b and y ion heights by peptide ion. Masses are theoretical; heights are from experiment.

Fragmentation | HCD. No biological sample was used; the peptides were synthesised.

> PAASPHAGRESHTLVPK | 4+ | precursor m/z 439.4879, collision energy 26
147.113 34 y1
169.097 28 b2
240.134 8 b3
244.166 100 y2
281.143 22 b6++
304.171 6 y8+++
327.166 10 b4
343.234 6 y3
391.232 5 y7++
400.195 17 b12+++
423.222 6 b9++
424.219 16 b5
433.878 72 b13+++
455.753 5 y8++
471.573 58 b14+++
476.928 47 y13+++
487.744 5 b10++
504.595 48 b15+++
505.939 18 y14+++
529.618 65 y15+++
553.297 97 y16+++
562.315 7 y10++
597.833 46 y11++
599.789 6 b12++
632.315 5 b7
650.313 26 b13++
666.363 9 y12++
706.855 9 b14++
714.889 18 y13++
758.405 11 y14++

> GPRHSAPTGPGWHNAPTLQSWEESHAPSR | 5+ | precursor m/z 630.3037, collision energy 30
155.081 3 b2
175.119 9 y1
224.624 4 b4++
262.151 2 y2
268.140 17 b5++
284.154 9 y5++
303.659 62 b6++
311.183 5 b3
327.670 6 y6++
352.185 13 b7++
359.204 34 y3
392.191 6 y7++
402.709 7 b8++
430.241 26 y4
431.220 12 b9++
446.887 2 b13+++
448.242 6 b4
456.712 7 y8++
484.901 10 b14+++
508.257 3 b11++
508.580 6 b15+++
535.274 8 b5
540.931 2 b16+++
542.262 16 y14+++
549.752 12 y9++
565.941 2 y15+++
567.300 18 y5
574.613 3 b17+++
593.268 23 y10++
601.297 4 b12++
606.311 100 b6
612.308 6 b18+++
649.642 3 y17+++
654.332 18 y6
657.297 11 y11++
669.826 3 b13++
713.839 12 y12++
726.848 4 b14++
762.366 14 b15++
763.026 6 y20+++
764.363 10 y13++
782.033 18 y21+++
783.374 20 y7
812.889 35 y14++
815.716 11 y22+++
848.067 14 y23+++
848.408 35 y15++
861.416 11 b17++
861.433 11 b9
905.429 5 y16++
912.417 15 y8
917.958 4 b18++
973.959 4 y17++
1098.496 8 y9
1185.528 9 y10
1313.587 3 y11

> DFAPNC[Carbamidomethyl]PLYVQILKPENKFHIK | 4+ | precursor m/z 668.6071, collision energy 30
147.113 39 y1
260.197 17 y2
263.103 100 b2
334.140 20 b3
397.256 7 y3
506.782 16 y8++
570.830 15 y9++
627.372 10 y10++
683.914 22 y11++
747.943 25 y12++
780.096 39 y19+++
797.477 23 y13++
803.775 10 y20+++
879.009 20 y14++
984.077 42 y16++
1012.557 52 y8
1140.652 13 y9